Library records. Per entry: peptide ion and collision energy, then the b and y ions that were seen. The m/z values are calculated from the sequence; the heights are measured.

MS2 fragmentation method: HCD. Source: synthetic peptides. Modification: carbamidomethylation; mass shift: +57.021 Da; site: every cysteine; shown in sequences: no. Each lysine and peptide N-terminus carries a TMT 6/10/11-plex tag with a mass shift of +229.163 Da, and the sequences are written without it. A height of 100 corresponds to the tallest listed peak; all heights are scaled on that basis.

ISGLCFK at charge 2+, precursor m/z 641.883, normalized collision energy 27
	343.254  100 (b1)
	376.276  24 (y1)
	430.286  27 (b2)
	487.308  12 (b3)
	523.344  17 (y2)
	600.392  23 (b4)
	683.375  31 (y3)
	760.422  12 (b5)
	796.459  5 (y4)
	853.480  24 (y5)
	907.491  7 (b6)
	940.512  74 (y6)

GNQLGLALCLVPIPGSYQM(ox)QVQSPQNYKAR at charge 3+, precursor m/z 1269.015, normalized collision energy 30
	175.119  8 (y1)
	246.156  4 (y2)
	401.235  4 (b2)
	440.764  2 (y5²⁺)
	529.293  10 (b3)
	553.319  18 (y7²⁺)
	596.835  12 (y8²⁺)
	603.414  6 (y3)
	642.377  18 (b4)
	660.865  10 (y9²⁺)
	699.399  14 (b5)
	710.399  8 (y10²⁺)
	766.477  4 (y4)
	774.428  4 (y11²⁺)
	812.483  30 (b6)
	847.946  6 (y12²⁺)
	880.520  6 (y5)
	883.520  40 (b7)
	911.975  4 (y13²⁺)
	993.507  4 (y14²⁺)
	996.604  32 (b8)
	1037.023  4 (y15²⁺)
	1105.632  28 (y7)
	1114.060  100 (y17²⁺)
	1156.635  26 (b9)
	1192.664  22 (y8)
	1219.128  78 (y19²⁺)
	1268.663  64 (y20²⁺)
	1320.722  20 (y9)
	1325.205  4 (y21²⁺)
	1368.787  98 (b11)
	1405.220  6 (y22²⁺)
	1419.791  6 (y10)
	1497.281  2 (y24²⁺)
	1547.849  4 (y11)
	1578.924  34 (b13)
	1582.333  4 (y26²⁺)
	1694.885  2 (y12)

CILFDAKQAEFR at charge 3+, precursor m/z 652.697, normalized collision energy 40
	175.119  61 (y1)
	322.187  100 (y2)
	390.201  86 (b1)
	451.230  5 (y3)
	503.285  59 (b2)
	504.295  14 (y6²⁺)
	522.267  11 (y4)
	539.814  78 (y7²⁺)
	597.327  6 (y8²⁺)
	616.369  53 (b3)
	650.326  11 (y5)
	653.883  27 (b7²⁺)
	670.862  10 (y9²⁺)
	717.913  25 (b8²⁺)
	727.404  15 (y10²⁺)
	753.431  14 (b9²⁺)
	763.437  15 (b4)
	783.946  12 (y11²⁺)
	817.952  21 (b10²⁺)
	878.464  64 (b5)
	891.487  14 (b11²⁺)
	949.501  14 (b6)
	1007.584  3 (y6)
	1078.621  16 (y7)
	1193.648  13 (y8)
	1340.716  15 (y9)
	1453.800  9 (y10)
	1566.884  3 (y11)

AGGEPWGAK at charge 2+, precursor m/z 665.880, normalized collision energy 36
	301.207  20 (b1)
	358.229  10 (b2)
	376.276  32 (y1)
	394.237  6 (y5²⁺)
	415.250  15 (b3)
	447.313  12 (y2)
	504.334  35 (y3)
	544.293  96 (b4)
	641.346  8 (b5)
	690.414  12 (y4)
	787.466  100 (y5)
	827.425  12 (b6)
	884.446  15 (b7)
	916.509  5 (y6)
	955.484  15 (b8)
	973.530  14 (y7)
	1030.552  28 (y8)

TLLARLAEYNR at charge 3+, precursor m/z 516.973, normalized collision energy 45
	175.119  84 (y1)
	289.162  8 (y2)
	331.218  56 (b1)
	392.766  22 (b5²⁺)
	444.302  100 (b2)
	449.308  6 (b6²⁺)
	452.225  44 (y3)
	461.249  2 (y7²⁺)
	484.826  15 (b7²⁺)
	496.767  4 (y8²⁺)
	549.348  31 (b8²⁺)
	553.309  7 (y9²⁺)
	557.386  73 (b3)
	581.268  24 (y4)
	609.851  6 (y10²⁺)
	628.423  28 (b4)
	630.879  3 (b9²⁺)
	652.305  51 (y5)
	687.901  7 (b10²⁺)
	765.389  39 (y6)

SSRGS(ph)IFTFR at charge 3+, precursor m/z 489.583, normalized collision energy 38
	175.119  95 (y1)
	280.671  51 (b3²⁺)
	285.655  6 (y4²⁺)
	309.182  20 (b4²⁺)
	317.202  10 (b1)
	322.187  17 (y2)
	392.681  8 (b5²⁺)
	404.234  14 (b2)
	423.235  55 (y3)
	522.758  5 (b7²⁺)
	570.303  100 (y4)
	617.357  12 (b4)
	683.388  28 (y5)

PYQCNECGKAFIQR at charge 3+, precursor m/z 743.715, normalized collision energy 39
	175.119  100 (y1)
	303.178  21 (y2)
	416.262  18 (y3)
	490.286  42 (b2)
	524.827  8 (y7²⁺)
	563.330  15 (y4)
	604.842  21 (y8²⁺)
	618.345  46 (b3)
	634.367  23 (y5)
	726.385  8 (y10²⁺)
	778.376  17 (b4)
	798.389  17 (b9²⁺)
	806.400  13 (y11²⁺)
	833.908  19 (b10²⁺)
	870.430  9 (y12²⁺)
	892.418  13 (b5)
	907.442  14 (b11²⁺)
	1021.461  17 (b6)
	1048.646  8 (y7)
	1208.677  10 (y8)
	1238.513  7 (b8)